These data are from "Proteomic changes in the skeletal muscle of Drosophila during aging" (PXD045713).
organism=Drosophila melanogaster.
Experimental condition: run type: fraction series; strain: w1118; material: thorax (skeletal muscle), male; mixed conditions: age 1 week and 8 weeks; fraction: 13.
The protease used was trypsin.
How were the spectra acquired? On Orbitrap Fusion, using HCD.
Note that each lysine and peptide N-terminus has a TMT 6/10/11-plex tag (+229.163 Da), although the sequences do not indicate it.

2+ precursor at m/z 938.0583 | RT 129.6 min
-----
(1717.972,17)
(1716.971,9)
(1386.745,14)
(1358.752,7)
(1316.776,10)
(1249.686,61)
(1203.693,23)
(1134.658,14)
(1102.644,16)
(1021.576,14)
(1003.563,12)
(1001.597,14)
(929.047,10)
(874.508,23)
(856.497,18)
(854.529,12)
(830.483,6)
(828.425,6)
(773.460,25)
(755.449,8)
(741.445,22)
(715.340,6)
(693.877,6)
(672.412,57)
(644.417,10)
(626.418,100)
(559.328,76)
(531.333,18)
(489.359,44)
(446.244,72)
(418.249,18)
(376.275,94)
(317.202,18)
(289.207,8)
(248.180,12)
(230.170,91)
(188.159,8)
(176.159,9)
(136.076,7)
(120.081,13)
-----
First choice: SELITTFLDHIK (firm, 99%)
Modified residues: only the fixed ones; Chemical formula: C81[13C]8H145N17[15N]2O24; Mass error: +5.4 ppm; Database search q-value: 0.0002; Protein: Cullin-2 (Cul2, Q9V9R2); Protein positions: 322-333; Species: Drosophila melanogaster; Residues whose order the peaks leave open: none
Ions assigned: 376.28 = y1 | 489.36 = y2 | 626.42 = y3 | 741.45 = y4 | 854.53 = y5 | 1001.60 = y6 | 1102.64 = y7 | 1203.69 = y8 | 1316.78 = y9 | 317.20 = b1 | 446.24 = b2 | 559.33 = b3 | 672.41 = b4 | 773.46 = b5 | 874.51 = b6 | 1021.58 = b7 | 1134.66 = b8 | 1249.69 = b9 | 1386.75 = b10 | 693.88 = b10++ | 755.45 = b5-H2O | 856.50 = b6-H2O | 1003.56 = b7-H2O | 289.21 = a1 | 418.25 = a2 | 531.33 = a3 | 644.42 = a4 | 1358.75 = a10 | 929.05 = parent-H2O++ | 120.08 = immonium F | 230.17 = tag ion